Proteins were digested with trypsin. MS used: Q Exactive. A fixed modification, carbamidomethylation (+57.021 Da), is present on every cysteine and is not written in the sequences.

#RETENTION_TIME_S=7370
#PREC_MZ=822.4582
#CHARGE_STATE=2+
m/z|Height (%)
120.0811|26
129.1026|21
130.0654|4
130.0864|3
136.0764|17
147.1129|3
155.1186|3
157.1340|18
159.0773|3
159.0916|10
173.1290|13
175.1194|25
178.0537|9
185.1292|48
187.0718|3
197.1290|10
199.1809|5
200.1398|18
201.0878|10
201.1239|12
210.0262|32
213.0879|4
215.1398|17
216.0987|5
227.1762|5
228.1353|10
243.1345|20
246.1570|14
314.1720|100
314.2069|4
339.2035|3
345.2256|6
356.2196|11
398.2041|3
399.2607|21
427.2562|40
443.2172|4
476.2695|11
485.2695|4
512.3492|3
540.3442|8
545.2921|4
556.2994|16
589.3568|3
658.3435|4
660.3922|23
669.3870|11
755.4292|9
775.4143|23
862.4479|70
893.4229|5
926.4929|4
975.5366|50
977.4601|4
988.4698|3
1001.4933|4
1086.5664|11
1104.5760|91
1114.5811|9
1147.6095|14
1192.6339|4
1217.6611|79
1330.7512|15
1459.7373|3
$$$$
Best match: LAEIIELSDALMVAR
Estimated probability: 0.99
Modified residues: none; Molecular formula: C72H126N18O23S; Error: +3.3 ppm; Explained intensity: 74%; Backbone bonds with an ion: 13 of 14; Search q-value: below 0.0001
Fragment assignments:
m/z 175.1194: y_1
m/z 246.1570: y_2
m/z 345.2256: y_3
m/z 476.2695: y_4
m/z 589.3568: y_5
m/z 660.3922: y_6
m/z 775.4143: y_7
m/z 862.4479: y_8
m/z 975.5366: y_9
m/z 1104.5760: y_10
m/z 1217.6611: y_11
m/z 1330.7512: y_12
m/z 185.1292: b_2
m/z 314.1720: b_3
m/z 427.2562: b_4
m/z 540.3442: b_5
m/z 669.3870: b_6
m/z 1086.5664: y_10-H2O
m/z 157.1340: a_2
m/z 399.2607: a_4
m/z 512.3492: a_5
m/z 159.0773: int. DA-CO
m/z 173.1290: int. LS-CO
m/z 187.0718: int. DA
m/z 199.1809: int. II-CO
m/z 201.0878: int. AE
m/z 201.1239: int. LS
m/z 215.1398: int. EI-CO
m/z 227.1762: int. II
m/z 243.1345: int. EI
m/z 356.2196: int. EII